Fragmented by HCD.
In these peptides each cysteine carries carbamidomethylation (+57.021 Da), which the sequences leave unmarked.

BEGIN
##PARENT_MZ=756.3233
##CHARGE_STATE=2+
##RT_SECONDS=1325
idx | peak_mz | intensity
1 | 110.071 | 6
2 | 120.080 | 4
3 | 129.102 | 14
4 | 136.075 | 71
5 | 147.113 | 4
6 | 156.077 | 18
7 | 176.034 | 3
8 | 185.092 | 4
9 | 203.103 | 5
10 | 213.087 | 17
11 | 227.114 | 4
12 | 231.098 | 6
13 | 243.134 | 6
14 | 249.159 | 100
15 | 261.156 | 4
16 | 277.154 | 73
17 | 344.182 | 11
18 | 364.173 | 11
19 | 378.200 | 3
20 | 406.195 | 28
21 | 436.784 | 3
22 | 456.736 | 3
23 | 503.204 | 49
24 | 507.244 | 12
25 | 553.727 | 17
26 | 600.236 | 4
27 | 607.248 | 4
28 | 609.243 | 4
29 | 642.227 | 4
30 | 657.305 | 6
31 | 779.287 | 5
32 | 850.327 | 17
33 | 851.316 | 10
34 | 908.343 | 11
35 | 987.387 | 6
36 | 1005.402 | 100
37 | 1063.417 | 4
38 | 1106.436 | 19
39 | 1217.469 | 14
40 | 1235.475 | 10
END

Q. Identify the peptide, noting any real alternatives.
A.
* YLETPGDENEHAH (0.99)

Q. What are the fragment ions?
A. 156.077 is y1 +H, 227.114 is y2 +A, 364.173 is y3 +H, 607.248 is y5 +NE, 851.316 is y7 +DE, 908.343 is y8 +G, 1005.402 is y9 +P, 503.204 is y9^2+, 1106.436 is y10 +T, 553.727 is y10^2+, 1235.475 is y11 +E, 277.154 is b2 +YL, 406.195 is b3 +E, 507.244 is b4 +T, 987.387 is y9-H2O, 1217.469 is y11-H2O, 609.243 is y11-H2O^2+, 249.159 is a2, 378.200 is a3, 203.103 is internal-ET-CO, 213.087 is internal-ET-H2O, 231.098 is internal-ET, 243.134 is internal-LE, 344.182 is internal-LET, 110.071 is imm. H, 136.075 is imm. Y

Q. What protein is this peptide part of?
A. Amyloid-beta precursor protein (APP, P05067), residues 378 to 390.

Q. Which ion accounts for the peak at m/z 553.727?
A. Peak at m/z 553.727, assigned y10^2+: the last 10 residues (TPGDENEHAH), charge 2+.